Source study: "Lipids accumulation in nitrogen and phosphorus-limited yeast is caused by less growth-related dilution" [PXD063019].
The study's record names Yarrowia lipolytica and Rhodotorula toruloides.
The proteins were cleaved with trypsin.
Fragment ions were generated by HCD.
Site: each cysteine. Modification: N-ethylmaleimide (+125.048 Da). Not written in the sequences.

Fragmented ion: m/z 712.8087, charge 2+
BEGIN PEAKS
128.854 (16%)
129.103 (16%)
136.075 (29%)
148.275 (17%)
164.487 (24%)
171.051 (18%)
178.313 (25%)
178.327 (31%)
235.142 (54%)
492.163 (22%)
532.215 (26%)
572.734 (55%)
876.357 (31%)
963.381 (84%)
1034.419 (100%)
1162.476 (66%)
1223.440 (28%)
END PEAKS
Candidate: VYQASSEQECR
Certainty: very strong, 99%
Elemental formula: C58H89N17O23S
Calculated mass: 1423.6038 Da
Precursor error: -0.7 ppm
Bonds covered: 5 of 10
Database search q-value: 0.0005
Assignments: 136.075 -> imm Y; 235.142 -> a2; 532.215 -> y3; 572.734 -> y9-H2O++; 876.357 -> y6; 963.381 -> y7; 1034.419 -> y8; 1162.476 -> y9